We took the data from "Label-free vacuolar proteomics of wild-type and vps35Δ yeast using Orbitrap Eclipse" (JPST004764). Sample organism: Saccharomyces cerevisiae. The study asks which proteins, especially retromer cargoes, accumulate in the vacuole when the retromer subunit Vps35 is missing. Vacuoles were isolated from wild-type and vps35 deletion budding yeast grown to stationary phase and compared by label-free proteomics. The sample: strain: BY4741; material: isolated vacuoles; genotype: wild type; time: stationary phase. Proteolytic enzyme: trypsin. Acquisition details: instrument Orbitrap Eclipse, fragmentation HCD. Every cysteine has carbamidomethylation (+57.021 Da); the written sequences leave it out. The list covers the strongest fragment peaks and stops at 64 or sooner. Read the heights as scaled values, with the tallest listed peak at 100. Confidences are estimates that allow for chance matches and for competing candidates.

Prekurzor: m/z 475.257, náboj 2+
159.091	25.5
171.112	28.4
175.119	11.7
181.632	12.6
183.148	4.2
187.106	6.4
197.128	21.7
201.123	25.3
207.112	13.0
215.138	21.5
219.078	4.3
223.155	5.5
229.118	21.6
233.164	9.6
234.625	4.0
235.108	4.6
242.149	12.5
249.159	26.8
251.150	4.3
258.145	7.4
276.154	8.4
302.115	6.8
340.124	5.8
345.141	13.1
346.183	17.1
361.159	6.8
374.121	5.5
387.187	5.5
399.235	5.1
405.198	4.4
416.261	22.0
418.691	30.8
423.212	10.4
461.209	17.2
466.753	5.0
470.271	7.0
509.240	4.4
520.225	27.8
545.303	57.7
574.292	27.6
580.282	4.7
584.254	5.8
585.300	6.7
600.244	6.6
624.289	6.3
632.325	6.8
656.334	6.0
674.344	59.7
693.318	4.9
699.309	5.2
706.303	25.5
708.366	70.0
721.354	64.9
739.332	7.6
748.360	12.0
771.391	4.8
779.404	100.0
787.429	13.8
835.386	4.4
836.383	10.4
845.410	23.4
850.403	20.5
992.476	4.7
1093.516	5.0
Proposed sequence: GLAYEQLR
Estimated confidence: 98%
Cleavages seen: 5 of 7
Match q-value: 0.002
Protein match: Phosphatidylinositol 4-kinase LSB6 (LSB6, P42951)
Protein positions: 128-135
Organism: Saccharomyces cerevisiae
Neutral mass: 948.499 Da
Ions assigned: 175.119 -> y1; 416.261 -> y3; 545.303 -> y4; 708.366 -> y5; 779.404 -> y6; 171.112 -> b2; 242.149 -> b3; 399.235 -> y3-NH3